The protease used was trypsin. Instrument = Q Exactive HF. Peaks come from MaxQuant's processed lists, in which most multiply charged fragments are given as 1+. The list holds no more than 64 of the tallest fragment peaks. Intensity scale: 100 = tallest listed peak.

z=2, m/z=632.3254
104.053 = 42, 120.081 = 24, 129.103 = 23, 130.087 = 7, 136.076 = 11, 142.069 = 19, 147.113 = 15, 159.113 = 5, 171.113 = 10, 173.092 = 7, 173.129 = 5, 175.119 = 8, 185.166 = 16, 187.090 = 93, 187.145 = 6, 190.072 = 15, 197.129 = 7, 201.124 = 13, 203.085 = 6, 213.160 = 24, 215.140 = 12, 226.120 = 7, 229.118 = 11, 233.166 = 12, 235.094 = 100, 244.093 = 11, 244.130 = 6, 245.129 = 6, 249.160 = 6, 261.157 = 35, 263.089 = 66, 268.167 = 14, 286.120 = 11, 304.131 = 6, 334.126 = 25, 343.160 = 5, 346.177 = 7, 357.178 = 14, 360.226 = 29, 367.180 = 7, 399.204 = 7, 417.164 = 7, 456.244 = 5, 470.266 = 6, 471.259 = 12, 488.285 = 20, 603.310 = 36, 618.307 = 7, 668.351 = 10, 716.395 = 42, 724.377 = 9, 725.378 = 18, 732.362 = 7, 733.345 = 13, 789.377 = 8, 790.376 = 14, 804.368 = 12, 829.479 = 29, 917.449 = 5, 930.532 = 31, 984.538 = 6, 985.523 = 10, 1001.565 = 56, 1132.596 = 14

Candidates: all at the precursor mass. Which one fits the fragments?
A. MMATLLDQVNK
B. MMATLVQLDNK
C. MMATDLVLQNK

Result: A, MMATLLDQVNK. The matched b and y ions number 12 for A, 9 for B and 8 for C.

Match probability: 99%
Matched peaks: immonium M = 104.053, y1-H2O = 129.103, y1-NH3 = 130.087, y1 = 147.113, internal AT = 173.092, internal TL-CO = 187.145, internal TL-H2O = 197.129, internal LD-CO = 201.124, internal MA = 203.085, internal TL = 215.140, internal LD = 229.118, a2 = 235.094, internal DQ = 244.093, y2-NH3 = 244.130, y2 = 261.157, b2 = 263.089, internal MAT-H2O = 286.120, internal MAT = 304.131, b3 = 334.126, internal DQV = 343.160, internal LDQ = 357.178, y3 = 360.226, b4-H2O = 417.164, internal LDQV = 456.244, y4-NH3 = 471.259, y4 = 488.285, y5 = 603.310, y6 = 716.395, y7 = 829.479, y8 = 930.532, y9-NH3 = 984.538, y9 = 1001.565, y10 = 1132.596